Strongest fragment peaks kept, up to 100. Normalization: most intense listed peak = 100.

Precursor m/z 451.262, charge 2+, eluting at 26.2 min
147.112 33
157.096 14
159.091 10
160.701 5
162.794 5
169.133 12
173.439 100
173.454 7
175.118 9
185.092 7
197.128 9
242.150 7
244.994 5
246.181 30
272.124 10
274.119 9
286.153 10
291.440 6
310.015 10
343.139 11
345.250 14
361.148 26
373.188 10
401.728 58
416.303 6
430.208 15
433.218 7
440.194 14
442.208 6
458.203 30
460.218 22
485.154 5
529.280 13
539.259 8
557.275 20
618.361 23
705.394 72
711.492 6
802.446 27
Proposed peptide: VPSSWVVK
Confidence: near certain
Mods: none | Theoretical neutral mass: 900.5069 Da | Matched intensity: 69% | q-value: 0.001 | Protein match: Zinc-binding dehydrogenase (CD630_28430, Q183S7) | Residues: 108-115 | Order not shown by the fragments: S4-W5
Labelled peaks: 147.112 y1 | 246.181 y2 | 345.250 y3 | 618.361 y5 | 705.394 y6 | 802.446 y7 | 401.728 y7^2 | 197.128 b2 | 557.275 b5 | 539.259 b5-H2O | 169.133 a2 | 529.280 a5 | 157.096 internal-PS-CO | 185.092 internal-PS | 272.124 internal-PSS | 274.119 internal-SW | 286.153 internal-WV | 343.139 internal-SSW-H2O | 361.148 internal-SSW | 373.188 internal-SWV | 458.203 internal-PSSW | 460.218 internal-SSWV | 159.091 imm(W)

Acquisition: The sample analysed here came from Clostridioides difficile 630. Experimental condition: strain: 630; material: cell lysate; extract: RNA-bait pull-down eluate (streptavidin beads). Digestion was done with trypsin. Fragmentation: HCD; instrument: Orbitrap Fusion.